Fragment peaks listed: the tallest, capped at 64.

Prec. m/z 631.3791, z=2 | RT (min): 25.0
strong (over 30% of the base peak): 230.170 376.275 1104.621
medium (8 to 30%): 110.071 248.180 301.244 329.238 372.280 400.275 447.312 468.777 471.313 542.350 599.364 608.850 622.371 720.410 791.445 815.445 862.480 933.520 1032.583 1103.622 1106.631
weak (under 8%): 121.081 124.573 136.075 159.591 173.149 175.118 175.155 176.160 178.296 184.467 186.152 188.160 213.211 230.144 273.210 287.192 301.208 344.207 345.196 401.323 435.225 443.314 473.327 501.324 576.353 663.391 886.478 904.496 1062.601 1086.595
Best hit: (tmt)-VAAAGSEAK(tmt) [0.99]
PTMs: a TMT 6/10/11-plex tag on the N-terminus and a TMT 6/10/11-plex tag on K9 | Chemical formula: C49[13C]8H98N12[15N]2O17 | Bond coverage: 8 of 8 | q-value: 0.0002 | Source protein: Neuron navigator 2 (Nav2, V9GXT3) | Taxon: Mus musculus | Stretches of unproven order: none
Fragment matches:
376.28 y1 +K(tmt)
447.31 y2 +A
576.35 y3 +E
663.39 y4 +S
720.41 y5 +G
791.45 y6 +A
862.48 y7 +A
933.52 y8 +A
329.24 b1 +(tmt)-V
400.28 b2 +A
471.31 b3 +A
542.35 b4 +A
599.36 b5 +G
815.45 b7 +SE
886.48 b8 +A
301.24 a1
372.28 a2
443.31 a3
622.37 p-H2O++
230.17 tag ion

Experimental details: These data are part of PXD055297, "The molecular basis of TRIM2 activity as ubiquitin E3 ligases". The study covers Homo sapiens and Mus musculus. Sample details: method: TMT isobaric labelling, high pH reversed-phase fractionation, nanoLC-MS/MS DDA; fraction: fraction 10. Enzyme used for proteolysis: trypsin. Precursor fragmentation: HCD.